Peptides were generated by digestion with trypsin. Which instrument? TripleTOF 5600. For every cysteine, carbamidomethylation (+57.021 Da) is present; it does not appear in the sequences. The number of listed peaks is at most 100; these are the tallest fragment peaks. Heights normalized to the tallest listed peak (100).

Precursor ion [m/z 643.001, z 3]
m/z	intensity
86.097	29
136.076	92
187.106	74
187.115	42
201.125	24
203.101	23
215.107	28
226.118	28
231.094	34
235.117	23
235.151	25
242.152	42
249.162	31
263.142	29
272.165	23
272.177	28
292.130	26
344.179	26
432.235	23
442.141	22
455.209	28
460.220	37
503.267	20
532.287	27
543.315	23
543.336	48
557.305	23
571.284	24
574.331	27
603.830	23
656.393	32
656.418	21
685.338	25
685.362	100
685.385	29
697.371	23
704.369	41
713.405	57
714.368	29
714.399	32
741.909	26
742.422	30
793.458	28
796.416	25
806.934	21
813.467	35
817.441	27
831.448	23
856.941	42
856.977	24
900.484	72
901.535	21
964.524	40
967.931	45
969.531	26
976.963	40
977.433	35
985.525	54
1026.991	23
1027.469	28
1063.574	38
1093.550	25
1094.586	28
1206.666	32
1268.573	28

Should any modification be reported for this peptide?
No modification to report.

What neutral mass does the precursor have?
With 1.00728 as the proton mass, (m/z − 1.00728) × 3 = 1925.981 Da.

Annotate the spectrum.
ion	m/z
y12^2	685.362
immonium Y	136.076
a2	187.106
y15^2	856.941
y9	964.524
y11	1206.666
immonium L/I	86.097
b2	215.107
y7	793.458
internal TEL	344.179
y13^2	741.909
y10	1093.550
y5	543.315
y11^2	603.830
y5^2	272.165
y6	656.418

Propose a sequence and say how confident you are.
DVTELYLEGNHLTAVPR (secure, 99%)

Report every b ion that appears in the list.
b2.